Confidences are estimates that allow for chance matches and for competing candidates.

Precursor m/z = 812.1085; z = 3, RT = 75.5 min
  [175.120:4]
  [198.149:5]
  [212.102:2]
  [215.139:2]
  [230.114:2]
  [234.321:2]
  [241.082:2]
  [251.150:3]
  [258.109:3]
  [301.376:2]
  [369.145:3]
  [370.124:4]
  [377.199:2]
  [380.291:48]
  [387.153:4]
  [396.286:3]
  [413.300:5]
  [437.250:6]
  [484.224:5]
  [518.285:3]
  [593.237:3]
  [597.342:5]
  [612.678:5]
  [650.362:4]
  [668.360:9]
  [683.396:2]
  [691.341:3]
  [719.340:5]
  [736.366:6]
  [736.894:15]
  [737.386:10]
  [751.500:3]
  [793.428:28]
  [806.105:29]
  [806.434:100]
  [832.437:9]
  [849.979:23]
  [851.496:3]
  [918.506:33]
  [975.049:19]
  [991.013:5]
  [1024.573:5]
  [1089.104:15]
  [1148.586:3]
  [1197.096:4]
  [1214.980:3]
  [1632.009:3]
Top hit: QEEVLHILHGLGWTLRDYVR
Confidence: confident
Next best: none in contention
Formula: C111H172N32O30; Calculated mass: 2433.2917 Da; Precursor error: +4.9 ppm; Source protein: Zinc finger protein basonuclin-2 (BNC2, Q6ZN30); Protein's organism: Homo sapiens; Neutral mass: 2433.304 Da
Ion assignments: 175.120 y1 | 215.139 int(TL) | 230.114 a2 | 241.082 b2-NH3 | 251.150 int(LH) | 258.109 b2 | 369.145 b3-H2O | 370.124 b3-NH3 | 387.153 b3 | 437.250 y3 | 668.360 y11^2 | 683.396 y17^3 | 719.340 b6-NH3 | 736.366 b6 | 736.894 y12^2 | 793.428 y13^2 | 806.105 precursor-H2O^3 | 806.434 precursor-NH3^3 | 849.979 y14^2 | 918.506 y15^2 | 975.049 y16^2 | 991.013 b17-NH3^2 | 1024.573 y17^2 | 1089.104 y18^2 | 1148.586 y9-NH3

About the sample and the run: Sample source (organism): Homo sapiens. Sample details: strain: U2OS; treatment: hydroxyurea; time: 2 h; extract: His10-SUMO-2 conjugate purification (denaturing). Enzyme: trypsin. Precursors were fragmented using HCD.